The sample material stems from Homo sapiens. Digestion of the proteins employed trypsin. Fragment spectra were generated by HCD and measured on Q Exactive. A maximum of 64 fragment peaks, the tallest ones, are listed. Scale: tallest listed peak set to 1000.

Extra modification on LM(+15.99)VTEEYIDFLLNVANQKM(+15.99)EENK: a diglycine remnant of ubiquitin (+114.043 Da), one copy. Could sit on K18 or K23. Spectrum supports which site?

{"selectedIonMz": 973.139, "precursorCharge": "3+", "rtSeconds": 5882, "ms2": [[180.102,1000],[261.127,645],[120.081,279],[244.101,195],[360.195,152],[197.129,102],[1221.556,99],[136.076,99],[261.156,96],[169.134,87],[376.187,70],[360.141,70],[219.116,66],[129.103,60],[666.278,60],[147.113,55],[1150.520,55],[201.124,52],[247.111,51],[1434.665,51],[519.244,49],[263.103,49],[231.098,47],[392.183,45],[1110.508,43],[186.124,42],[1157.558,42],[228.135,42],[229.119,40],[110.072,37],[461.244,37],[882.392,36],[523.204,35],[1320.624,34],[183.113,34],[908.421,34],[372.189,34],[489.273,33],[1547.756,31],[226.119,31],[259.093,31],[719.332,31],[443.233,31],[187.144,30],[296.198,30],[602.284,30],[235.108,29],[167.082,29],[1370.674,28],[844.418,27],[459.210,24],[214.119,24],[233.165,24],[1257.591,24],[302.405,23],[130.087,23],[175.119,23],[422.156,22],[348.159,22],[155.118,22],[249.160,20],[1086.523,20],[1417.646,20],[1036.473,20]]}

Localization to K18 is in line with y1 at 147.113, y4 at 519.244 and y5 at 666.278; localization to K23 is not. The position is K18, as in LM(+15.99)VTEEYIDFLLNVANQK(+114.04)M(+15.99)EENK.

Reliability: confident, 99%
Matched peaks: 147.11 y1; 261.16 y2; 519.24 y4; 666.28 y5; 908.42 y6; 1036.47 y7; 1150.52 y8; 1221.56 y9; 1320.62 y10; 1434.67 y11; 1547.76 y12; 261.13 b2; 360.20 b3; 461.24 b4; 719.33 b6; 882.39 b7; 1110.51 b9; 1370.67 b11; 129.10 y1-H2O; 130.09 y1-NH3; 372.19 y3-H2O; 844.42 y6-CH4SO; 1086.52 y8-CH4SO; 1157.56 y9-CH4SO; 602.28 y9-H2O++; 1417.65 y11-NH3; 197.13 b2-CH4SO; 296.20 b3-CH4SO; 443.23 b4-H2O; 183.11 internal VT-H2O; 186.12 internal NV-CO; 201.12 internal VT; 214.12 internal NV; 219.12 internal M(+15.99)V-CO; 228.14 internal LN; 229.12 internal ID; 231.10 internal TE; 235.11 internal DF-CO; 247.11 internal M(+15.99)V; 259.09 internal EE; 263.10 internal DF; 348.16 internal M(+15.99)VT; 360.14 internal TEE; 376.19 internal IDF; 392.18 internal YID; 422.16 internal EEY; 459.21 internal VTEE; 489.27 internal IDFL; 523.20 internal TEEY; 120.08 immonium F; 136.08 immonium Y